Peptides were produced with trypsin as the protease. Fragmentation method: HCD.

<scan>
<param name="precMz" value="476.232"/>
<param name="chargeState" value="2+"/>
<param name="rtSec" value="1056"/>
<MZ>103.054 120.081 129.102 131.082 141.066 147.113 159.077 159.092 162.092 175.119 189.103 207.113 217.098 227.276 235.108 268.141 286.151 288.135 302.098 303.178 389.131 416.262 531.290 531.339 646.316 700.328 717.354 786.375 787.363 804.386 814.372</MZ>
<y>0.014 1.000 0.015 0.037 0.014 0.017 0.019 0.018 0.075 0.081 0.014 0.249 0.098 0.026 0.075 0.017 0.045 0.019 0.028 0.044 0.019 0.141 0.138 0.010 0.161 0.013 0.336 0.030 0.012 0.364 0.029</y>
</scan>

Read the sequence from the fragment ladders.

Precursor at m/z 476.232 and 2+, hence neutral mass 950.449 Da.

y fragments, read from the C-terminus, starting with one water and one proton (19.018):
y1 175.119: +156.101 = R
y2 303.178: +128.059 = Q
y3 416.262: +113.084 = L/I
y4 531.290: +115.028 = D
y5 646.316: +115.026 = D
y6 717.354: +71.038 = A
y7 804.386: +87.032 = S
From the end of the y ladder to the whole peptide (MH+): 147.07 = F

The spectrum matches FSADDIQR, whose calculated mass is 950.446 Da. These steps cannot tell L from I.

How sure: 99%
Ions assigned: 120.081: imm F | 804.386: y(7) | 717.354: y(6) | 207.113: a(2) | 646.316: y(5) | 416.262: y(3) | 531.290: y(4) | 217.098: b(2)-H2O | 175.119: y(1) | 235.108: b(2) | 286.151: y(2)-NH3 | 303.178: y(2) | 131.082: internal SA-CO | 786.375: y(7)-H2O | 302.098: internal ADD | 389.131: internal SADD | 288.135: b(3)-H2O | 159.077: internal SA | 141.066: internal SA-H2O | 700.328: y(6)-NH3 | 787.363: y(7)-NH3